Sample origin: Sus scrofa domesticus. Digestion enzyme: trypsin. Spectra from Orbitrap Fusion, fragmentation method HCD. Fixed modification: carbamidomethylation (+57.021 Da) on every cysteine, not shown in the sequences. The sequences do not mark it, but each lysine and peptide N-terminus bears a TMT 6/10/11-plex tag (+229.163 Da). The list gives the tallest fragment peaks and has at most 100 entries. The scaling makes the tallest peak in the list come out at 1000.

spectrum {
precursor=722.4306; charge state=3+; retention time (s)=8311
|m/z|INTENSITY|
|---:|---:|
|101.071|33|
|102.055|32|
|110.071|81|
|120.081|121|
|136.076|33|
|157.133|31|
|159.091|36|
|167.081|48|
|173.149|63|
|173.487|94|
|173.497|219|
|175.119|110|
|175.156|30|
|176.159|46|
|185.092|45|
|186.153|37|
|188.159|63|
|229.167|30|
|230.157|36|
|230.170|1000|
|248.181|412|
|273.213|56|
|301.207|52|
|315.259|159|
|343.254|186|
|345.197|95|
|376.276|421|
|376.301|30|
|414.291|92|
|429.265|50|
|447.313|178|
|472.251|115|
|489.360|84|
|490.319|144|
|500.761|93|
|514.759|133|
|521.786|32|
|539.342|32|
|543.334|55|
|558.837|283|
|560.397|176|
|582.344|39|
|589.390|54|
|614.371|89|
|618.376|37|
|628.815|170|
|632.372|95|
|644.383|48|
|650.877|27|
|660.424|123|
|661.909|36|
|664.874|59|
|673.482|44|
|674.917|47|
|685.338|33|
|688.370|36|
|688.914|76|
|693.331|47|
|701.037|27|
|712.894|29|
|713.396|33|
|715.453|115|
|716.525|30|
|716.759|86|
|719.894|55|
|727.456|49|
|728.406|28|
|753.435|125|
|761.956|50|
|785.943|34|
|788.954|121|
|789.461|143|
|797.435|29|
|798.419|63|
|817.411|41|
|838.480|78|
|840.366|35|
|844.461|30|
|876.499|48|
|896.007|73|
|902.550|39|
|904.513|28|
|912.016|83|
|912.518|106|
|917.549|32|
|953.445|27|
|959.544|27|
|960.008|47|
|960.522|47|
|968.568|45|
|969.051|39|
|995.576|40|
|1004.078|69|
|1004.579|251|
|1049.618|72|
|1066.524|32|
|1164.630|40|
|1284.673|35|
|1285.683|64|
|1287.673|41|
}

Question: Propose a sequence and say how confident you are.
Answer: IATEKDFLEAVNK 0.99

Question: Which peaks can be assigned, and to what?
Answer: 102.055 -> Imm-E, 120.081 -> Imm-F, 230.170 -> whole tag, 315.259 -> a1, 343.254 -> b1, 376.276 -> y1, 414.291 -> b2, 490.319 -> y2, 558.837 -> b6++, 589.390 -> y3, 632.372 -> b7++, 644.383 -> b4, 660.424 -> y4, 688.914 -> b8++, 716.759 -> parent-NH3+++, 753.435 -> b9++, 788.954 -> b10++, 789.461 -> y5, 838.480 -> b11++, 876.499 -> y11++, 902.550 -> y6, 912.016 -> y12++, 912.518 -> y12++ M+1, 1049.618 -> y7

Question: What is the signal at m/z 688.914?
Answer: The ion observed at m/z 688.914 is b8++. It represents the first 8 residues (IATEKDFL), charge 2+.